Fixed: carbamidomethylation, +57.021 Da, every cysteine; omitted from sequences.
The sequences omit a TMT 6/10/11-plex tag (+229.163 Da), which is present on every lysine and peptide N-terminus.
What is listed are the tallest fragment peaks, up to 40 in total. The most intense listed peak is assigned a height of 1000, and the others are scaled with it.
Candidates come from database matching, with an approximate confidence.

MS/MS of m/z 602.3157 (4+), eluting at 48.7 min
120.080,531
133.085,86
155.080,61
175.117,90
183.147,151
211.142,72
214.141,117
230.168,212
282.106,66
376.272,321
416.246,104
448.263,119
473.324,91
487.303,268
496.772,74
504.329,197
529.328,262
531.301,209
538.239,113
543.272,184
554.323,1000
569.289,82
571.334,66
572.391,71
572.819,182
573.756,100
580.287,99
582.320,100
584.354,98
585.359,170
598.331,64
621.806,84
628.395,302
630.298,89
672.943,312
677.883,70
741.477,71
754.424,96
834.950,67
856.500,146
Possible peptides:
1. WLVLDPLT[Phospho]PS[Phospho]PEKHR	0.99
Modifications: phosphorylation on T8 and phosphorylation on S10; Chemical formula: C99[13C]8H172N24[15N]2O32P2; Monoisotopic mass: 2405.2315 Da; Precursor mass error: +0.9 ppm; Explained intensity: 27%; Backbone bonds with an ion: 8 of 14; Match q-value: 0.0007; Protein match: Coiled-coil and C2 domain-containing protein 1B (cc2d1a, A0A8M1Q7L9); Residues the ladder does not order: P6-T8, P9-S10, P11-H14
Annotation:
| m/z | ion |
|---|---|
| 175.117 | y1 |
| 230.168 | intact tag |
| 416.246 | b1 |
| 448.263 | y5^2+ |
| 529.328 | b2 |
| 531.301 | y7-H3PO4^2+ |
| 580.287 | y7^2+ |
| 584.354 | PEK internal |
| 621.806 | y8-H3PO4^2+ |
| 628.395 | b3 |
| 741.477 | b4 |
| 856.500 | b5 |

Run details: The analysed material came from Danio rerio. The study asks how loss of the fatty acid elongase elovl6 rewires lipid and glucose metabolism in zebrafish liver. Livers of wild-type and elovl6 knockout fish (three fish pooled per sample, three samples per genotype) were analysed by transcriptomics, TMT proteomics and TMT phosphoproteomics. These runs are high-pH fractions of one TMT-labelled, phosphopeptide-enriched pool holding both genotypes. Conditions of this sample: material: liver; extract: IMAC phosphopeptide enrichment; tmt mix: wild type and elovl6 knockout livers. Digested with trypsin. Fragmentation by HCD; spectra measured on Q Exactive Plus.